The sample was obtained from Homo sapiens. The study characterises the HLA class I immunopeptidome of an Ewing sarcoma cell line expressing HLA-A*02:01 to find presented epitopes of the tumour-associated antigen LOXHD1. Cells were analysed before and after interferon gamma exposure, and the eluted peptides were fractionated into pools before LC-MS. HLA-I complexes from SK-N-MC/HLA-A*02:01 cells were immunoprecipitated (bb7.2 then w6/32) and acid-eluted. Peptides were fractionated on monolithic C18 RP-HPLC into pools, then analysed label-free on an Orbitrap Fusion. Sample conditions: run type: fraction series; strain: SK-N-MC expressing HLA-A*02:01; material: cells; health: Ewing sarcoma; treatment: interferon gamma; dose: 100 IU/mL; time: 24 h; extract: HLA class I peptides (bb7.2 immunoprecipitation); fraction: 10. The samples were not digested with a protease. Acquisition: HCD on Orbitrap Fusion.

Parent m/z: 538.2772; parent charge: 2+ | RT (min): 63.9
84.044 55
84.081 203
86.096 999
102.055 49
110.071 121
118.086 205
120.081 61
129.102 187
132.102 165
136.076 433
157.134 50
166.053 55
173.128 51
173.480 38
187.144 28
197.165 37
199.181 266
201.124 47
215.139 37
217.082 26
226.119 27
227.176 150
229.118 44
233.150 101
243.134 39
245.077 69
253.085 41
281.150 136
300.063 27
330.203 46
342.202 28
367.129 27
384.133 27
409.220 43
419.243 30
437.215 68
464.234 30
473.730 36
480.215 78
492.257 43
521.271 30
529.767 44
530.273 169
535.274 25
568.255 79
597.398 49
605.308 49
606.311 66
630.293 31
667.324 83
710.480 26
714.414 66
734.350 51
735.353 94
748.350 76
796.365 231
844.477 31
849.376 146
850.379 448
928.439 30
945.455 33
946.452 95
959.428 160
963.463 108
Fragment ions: 132.102 (y1 +L) | 419.243 (y3 +RM) | 605.308 (y5 +AD) | 734.350 (y6 +E) | 849.376 (y7 +D) | 227.176 (b2 +IL) | 342.202 (b3 +D) | 199.181 (a2) | 529.767 (precursor-NH3 2+) | 84.044 (imm(E-H2O)) | 86.096 (imm(L/I)) | 102.055 (imm(E))
Candidate peptides:
#1 ILDEADRML - 75%
#2 IIDEADRMI - 20%
Precursor neutral mass: 1074.540 Da
Further peaks fit a co-eluting peptide: ALDHMVEYV, charge 2, m/z 538.76; its peaks: 118.086 (y1) | 281.150 (y2) | 437.215 (b4) | 568.255 (b5) | 667.324 (b6) | 796.365 (b7) | 959.428 (b8)